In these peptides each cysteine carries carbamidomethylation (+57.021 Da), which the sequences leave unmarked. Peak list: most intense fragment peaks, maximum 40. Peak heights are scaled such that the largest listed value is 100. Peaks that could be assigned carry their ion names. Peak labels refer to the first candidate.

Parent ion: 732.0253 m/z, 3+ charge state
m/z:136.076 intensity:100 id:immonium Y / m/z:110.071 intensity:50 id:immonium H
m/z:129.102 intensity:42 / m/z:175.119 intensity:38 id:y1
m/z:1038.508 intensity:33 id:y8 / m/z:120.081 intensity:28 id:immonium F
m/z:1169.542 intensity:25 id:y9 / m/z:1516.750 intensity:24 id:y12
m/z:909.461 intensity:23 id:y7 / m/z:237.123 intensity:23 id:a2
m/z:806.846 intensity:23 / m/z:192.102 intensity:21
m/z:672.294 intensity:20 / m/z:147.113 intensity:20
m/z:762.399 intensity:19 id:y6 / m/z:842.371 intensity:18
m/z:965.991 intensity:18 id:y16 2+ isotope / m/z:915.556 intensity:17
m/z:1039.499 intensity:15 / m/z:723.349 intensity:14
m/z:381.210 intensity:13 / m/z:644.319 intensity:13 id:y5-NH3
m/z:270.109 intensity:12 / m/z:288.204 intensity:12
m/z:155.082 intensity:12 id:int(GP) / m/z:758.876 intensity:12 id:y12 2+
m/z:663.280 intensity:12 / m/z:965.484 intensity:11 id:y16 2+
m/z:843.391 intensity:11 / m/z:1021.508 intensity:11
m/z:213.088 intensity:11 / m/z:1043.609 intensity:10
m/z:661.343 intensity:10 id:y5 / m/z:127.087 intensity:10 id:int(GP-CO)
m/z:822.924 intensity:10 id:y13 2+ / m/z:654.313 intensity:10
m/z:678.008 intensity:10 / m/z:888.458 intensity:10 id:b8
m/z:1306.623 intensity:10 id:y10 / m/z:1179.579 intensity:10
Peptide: YTGPMKPIHMEFTNMLQR (99%)
Mods: none | Theoretical neutral mass: 2193.0533 Da | Precursor error: +0.3 ppm | Explained intensity: 61% | Protein match: Extracellular sulfatase Sulf-2 (SULF2, Q8IWU5) | Precursor neutral mass: 2193.054 Da | Order not fixed by the main ion series: Y1-T2, G3-M5, P7-I8, N14-Q17

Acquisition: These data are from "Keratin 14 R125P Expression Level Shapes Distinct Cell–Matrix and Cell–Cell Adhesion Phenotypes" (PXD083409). Species of origin: Homo sapiens. Recorded for this sample: material: integrin adhesion complexes from keratinocytes; time: 72 h culture; extract: DTBP-crosslinked integrin adhesion complex isolation, in-gel trypsin digestion. The proteins underwent trypsin digestion. Recorded on Q Exactive HF.